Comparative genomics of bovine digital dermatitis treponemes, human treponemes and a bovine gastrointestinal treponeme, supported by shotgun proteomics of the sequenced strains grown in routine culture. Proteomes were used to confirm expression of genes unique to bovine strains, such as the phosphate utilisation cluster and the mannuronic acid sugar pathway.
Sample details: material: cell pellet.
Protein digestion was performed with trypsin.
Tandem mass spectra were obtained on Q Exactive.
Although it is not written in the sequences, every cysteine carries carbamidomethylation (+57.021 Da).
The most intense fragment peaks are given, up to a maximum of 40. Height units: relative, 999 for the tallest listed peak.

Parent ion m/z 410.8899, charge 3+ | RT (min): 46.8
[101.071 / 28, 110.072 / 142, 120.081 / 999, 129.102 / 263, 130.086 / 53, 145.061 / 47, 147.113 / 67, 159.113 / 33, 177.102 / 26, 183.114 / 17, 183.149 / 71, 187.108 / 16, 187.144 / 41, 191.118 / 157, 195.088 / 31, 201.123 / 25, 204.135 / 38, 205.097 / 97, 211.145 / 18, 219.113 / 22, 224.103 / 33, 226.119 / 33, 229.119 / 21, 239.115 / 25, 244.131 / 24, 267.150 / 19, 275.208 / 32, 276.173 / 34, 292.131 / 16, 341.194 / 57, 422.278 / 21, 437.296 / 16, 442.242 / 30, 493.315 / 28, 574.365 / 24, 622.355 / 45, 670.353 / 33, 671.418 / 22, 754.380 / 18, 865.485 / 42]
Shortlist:
1. AFFGSVEAFKK	0.99
Mods: none
Calculated monoisotopic mass: 1229.6445 Da
Mass error: +2.8 ppm
Explained intensity: 76%
Bond coverage: 7 of 10
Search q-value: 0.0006
Measured neutral mass: 1229.648 Da
Residues the ladder does not order: A1-F2, G4-V6
Fragment ions:
F immonium: 120.081
y1-H2O: 129.102
y1-NH3: 130.086
int(GS): 145.061
y1: 147.113
int(SV-CO): 159.113
int(FG-CO): 177.102
int(SV): 187.108
a2: 191.118
int(VE-CO): 201.123
int(FG): 205.097
b2: 219.113
int(GSV-H2O): 226.119
int(VE): 229.119
int(GSV): 244.131
y2: 275.208
int(FK): 276.173
int(FGS): 292.131
y3: 422.278
y4: 493.315
y5: 622.355
y8: 865.485